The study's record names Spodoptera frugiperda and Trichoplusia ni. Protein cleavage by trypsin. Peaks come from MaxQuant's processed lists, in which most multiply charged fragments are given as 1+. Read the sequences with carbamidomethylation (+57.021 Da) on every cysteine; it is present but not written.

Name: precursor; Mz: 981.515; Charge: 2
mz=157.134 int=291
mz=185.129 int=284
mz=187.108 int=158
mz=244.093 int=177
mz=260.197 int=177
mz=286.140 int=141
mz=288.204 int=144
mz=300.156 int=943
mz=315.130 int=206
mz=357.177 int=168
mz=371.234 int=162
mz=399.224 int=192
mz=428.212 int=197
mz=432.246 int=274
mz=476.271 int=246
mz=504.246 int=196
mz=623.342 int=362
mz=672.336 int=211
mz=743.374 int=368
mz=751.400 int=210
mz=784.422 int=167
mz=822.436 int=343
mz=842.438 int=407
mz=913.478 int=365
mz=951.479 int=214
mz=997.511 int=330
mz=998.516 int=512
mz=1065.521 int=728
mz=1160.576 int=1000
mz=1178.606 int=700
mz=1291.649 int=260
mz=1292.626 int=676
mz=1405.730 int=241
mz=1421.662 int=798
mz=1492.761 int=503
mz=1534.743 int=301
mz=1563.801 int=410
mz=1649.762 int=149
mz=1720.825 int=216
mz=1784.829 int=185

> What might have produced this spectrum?
#1 AIDVASNLLNEAQFTDLK (high, 99%)

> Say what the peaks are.
157.13 (a2), 185.13 (b2), 244.09 (internal NE), 260.20 (y2), 286.14 (internal DVA), 300.16 (b3), 315.13 (internal NEA), 357.18 (internal LNE), 399.22 (b4), 428.21 (internal LNEA), 476.27 (y4), 623.34 (y5), 751.40 (y6), 784.42 (b8), 822.44 (y7), 951.48 (y8), 1065.52 (y9), 1178.61 (y10), 1405.73 (y12), 1492.76 (y13), 1563.80 (y14)

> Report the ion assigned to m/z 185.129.
m/z 185.129 is b2: the first 2 residues (AI), charge 1+.

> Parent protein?
Proteasome activator complex subunit 4B-like (LOC113498779, A0A7E5W289, Trichoplusia ni), residues 1145 to 1162.

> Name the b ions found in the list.
b2, b3, b4 and b8.

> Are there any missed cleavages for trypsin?
None present.